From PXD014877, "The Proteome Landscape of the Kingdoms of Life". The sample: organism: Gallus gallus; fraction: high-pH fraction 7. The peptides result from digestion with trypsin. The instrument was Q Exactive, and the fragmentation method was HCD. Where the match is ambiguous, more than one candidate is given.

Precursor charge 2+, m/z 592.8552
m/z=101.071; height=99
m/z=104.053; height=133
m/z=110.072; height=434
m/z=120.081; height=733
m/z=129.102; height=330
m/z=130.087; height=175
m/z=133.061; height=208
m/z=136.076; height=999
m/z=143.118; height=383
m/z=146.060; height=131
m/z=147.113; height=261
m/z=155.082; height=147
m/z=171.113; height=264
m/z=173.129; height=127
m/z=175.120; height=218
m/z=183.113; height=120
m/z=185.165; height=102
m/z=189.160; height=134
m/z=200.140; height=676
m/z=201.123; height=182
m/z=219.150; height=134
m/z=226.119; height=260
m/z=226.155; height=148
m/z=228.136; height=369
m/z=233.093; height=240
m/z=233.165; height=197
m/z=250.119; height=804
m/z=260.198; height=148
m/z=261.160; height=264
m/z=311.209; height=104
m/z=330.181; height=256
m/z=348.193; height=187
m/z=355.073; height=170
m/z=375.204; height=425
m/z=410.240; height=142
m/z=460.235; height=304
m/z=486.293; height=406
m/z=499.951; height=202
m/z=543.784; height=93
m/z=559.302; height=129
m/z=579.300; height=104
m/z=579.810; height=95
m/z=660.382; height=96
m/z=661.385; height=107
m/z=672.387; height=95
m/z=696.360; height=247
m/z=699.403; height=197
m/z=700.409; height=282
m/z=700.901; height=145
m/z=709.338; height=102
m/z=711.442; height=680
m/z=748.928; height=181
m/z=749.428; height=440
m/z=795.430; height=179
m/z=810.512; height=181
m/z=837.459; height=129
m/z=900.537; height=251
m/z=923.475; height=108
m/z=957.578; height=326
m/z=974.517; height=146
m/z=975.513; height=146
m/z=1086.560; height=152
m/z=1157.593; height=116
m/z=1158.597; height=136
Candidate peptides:
#1 NLFVPKPEIK (confidence 0.99)
Modifications: none
Molecular formula: C57H93N13O14
Calculated mass: 1183.6965 Da
Backbone bonds with an ion: 6 of 9
Marked peaks:
m/z=101.071; height=99; assignment=n/a
m/z=104.053; height=133; assignment=n/a
m/z=110.072; height=434; assignment=n/a
m/z=120.081; height=733; assignment=F immonium
m/z=129.102; height=330; assignment=y1-H2O
m/z=130.087; height=175; assignment=y1-NH3
m/z=133.061; height=208; assignment=n/a
m/z=136.076; height=999; assignment=n/a
m/z=143.118; height=383; assignment=n/a
m/z=146.060; height=131; assignment=n/a
m/z=147.113; height=261; assignment=y1
m/z=155.082; height=147; assignment=n/a
m/z=171.113; height=264; assignment=n/a
m/z=173.129; height=127; assignment=n/a
m/z=175.120; height=218; assignment=n/a
m/z=183.113; height=120; assignment=n/a
m/z=185.165; height=102; assignment=n/a
m/z=189.160; height=134; assignment=n/a
m/z=200.140; height=676; assignment=a2
m/z=201.123; height=182; assignment=n/a
m/z=219.150; height=134; assignment=n/a
m/z=226.119; height=260; assignment=n/a
m/z=226.155; height=148; assignment=n/a
m/z=228.136; height=369; assignment=b2
m/z=233.093; height=240; assignment=n/a
m/z=233.165; height=197; assignment=n/a
m/z=250.119; height=804; assignment=n/a
m/z=260.198; height=148; assignment=y2
m/z=261.160; height=264; assignment=n/a
m/z=311.209; height=104; assignment=n/a
m/z=330.181; height=256; assignment=n/a
m/z=348.193; height=187; assignment=n/a
m/z=355.073; height=170; assignment=n/a
m/z=375.204; height=425; assignment=b3
m/z=410.240; height=142; assignment=n/a
m/z=460.235; height=304; assignment=n/a
m/z=486.293; height=406; assignment=y4
m/z=499.951; height=202; assignment=n/a
m/z=543.784; height=93; assignment=n/a
m/z=559.302; height=129; assignment=n/a
m/z=579.300; height=104; assignment=n/a
m/z=579.810; height=95; assignment=n/a
m/z=660.382; height=96; assignment=n/a
m/z=661.385; height=107; assignment=n/a
m/z=672.387; height=95; assignment=n/a
m/z=696.360; height=247; assignment=n/a
m/z=699.403; height=197; assignment=n/a
m/z=700.409; height=282; assignment=n/a
m/z=700.901; height=145; assignment=n/a
m/z=709.338; height=102; assignment=n/a
m/z=711.442; height=680; assignment=y6
m/z=748.928; height=181; assignment=n/a
m/z=749.428; height=440; assignment=n/a
m/z=795.430; height=179; assignment=n/a
m/z=810.512; height=181; assignment=y7
m/z=837.459; height=129; assignment=n/a
m/z=900.537; height=251; assignment=n/a
m/z=923.475; height=108; assignment=n/a
m/z=957.578; height=326; assignment=y8
m/z=974.517; height=146; assignment=n/a
m/z=975.513; height=146; assignment=n/a
m/z=1086.560; height=152; assignment=n/a
m/z=1157.593; height=116; assignment=n/a
m/z=1158.597; height=136; assignment=n/a